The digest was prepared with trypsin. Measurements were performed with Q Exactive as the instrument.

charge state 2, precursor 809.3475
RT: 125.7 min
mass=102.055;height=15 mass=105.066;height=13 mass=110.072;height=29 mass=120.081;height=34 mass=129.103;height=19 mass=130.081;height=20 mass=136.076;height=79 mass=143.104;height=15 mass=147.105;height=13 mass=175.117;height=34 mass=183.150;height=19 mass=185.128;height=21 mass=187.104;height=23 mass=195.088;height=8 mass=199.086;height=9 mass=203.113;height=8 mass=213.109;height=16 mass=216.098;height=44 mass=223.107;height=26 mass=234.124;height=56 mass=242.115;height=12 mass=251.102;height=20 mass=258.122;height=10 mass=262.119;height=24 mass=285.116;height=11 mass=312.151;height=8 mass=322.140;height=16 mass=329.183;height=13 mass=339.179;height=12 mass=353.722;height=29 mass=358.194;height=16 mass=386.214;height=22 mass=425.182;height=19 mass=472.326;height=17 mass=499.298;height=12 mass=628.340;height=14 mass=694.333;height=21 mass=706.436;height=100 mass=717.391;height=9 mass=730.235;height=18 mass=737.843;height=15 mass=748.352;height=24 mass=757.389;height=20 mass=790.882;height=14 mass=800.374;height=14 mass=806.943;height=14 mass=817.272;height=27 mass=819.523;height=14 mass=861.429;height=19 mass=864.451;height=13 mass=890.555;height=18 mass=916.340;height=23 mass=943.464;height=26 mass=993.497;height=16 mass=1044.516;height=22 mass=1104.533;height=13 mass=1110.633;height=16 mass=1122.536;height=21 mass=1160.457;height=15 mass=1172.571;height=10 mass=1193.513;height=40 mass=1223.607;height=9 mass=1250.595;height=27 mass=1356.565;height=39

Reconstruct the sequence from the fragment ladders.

Precursor m/z 809.3475 at 2+ works out to 1616.680 Da neutral mass.

From a start of water plus a proton (19.018), the y ions read from the C-terminal end:
y1 175.117: +156.099 = R
y3 386.214: +211.097 = possibly N + P
y4 499.298: +113.084 = L/I
y5 628.340: +129.042 = E
y6 757.389: +129.049 = E
y7 943.464: +186.075 = W
y8 1044.516: +101.052 = T
y9 1193.513: +148.997 = C(+45.99)
y10 1356.565: +163.052 = Y
MH+ - last y ion: 261.12 = possibly F + N

b series, N-terminal end first, starting from the mass of a proton (1.007):
b2 262.119: +261.112 = possibly F + N
b3 425.182: +163.063 = Y

Combined: [261.112]YC(mmts)TWEEL[211.097]R. These steps give only the mass of each gap. L stands for leucine or isoleucine, which have the same mass.

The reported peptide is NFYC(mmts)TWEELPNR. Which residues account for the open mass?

The gap of 261.112 is NF, calculated 261.111.
The gap of 211.097 is PN, calculated 211.096.
Calculated mass 1616.675 Da; observed 1616.680 Da.

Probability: 0.99
Marked peaks:
- 102.055: immonium E
- 120.081: immonium F
- 136.076: immonium Y
- 175.117: y1
- 234.124: a2
- 262.119: b2
- 386.214: y3
- 425.182: b3
- 499.298: y4
- 628.340: y5
- 757.389: y6
- 943.464: y7
- 1044.516: y8
- 1193.513: y9
- 1356.565: y10